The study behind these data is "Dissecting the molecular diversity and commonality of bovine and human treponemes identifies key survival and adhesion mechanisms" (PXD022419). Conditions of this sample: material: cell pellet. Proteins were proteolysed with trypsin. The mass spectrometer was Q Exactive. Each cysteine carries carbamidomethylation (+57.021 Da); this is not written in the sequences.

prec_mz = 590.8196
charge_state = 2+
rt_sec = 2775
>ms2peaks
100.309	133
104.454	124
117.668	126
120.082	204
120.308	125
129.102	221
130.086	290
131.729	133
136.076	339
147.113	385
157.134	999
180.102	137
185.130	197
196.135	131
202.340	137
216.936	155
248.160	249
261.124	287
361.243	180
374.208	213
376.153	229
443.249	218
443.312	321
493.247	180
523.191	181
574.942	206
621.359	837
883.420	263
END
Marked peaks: y1-18 (129.10), y1-17 (130.09), Imm-Y (136.08), y1 (147.11), a2 (157.13), b2 (185.13), y2 (248.16), internal IM(ox) (261.12), y3 (361.24), internal LIM(ox) (374.21), internal IM(ox)D (376.15), y5 (621.36), y7 (883.42)
Hits:
1. ALIM(ox)DPYITK (near certain)
Molecular formula: C54H89N11O16S
Theoretical neutral mass: 1179.6209 Da
Mass error: +3.1 ppm
Share of listed intensity explained: 65%
Cleavages seen: 6 of 9
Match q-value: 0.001
Observed mass: 1179.625 Da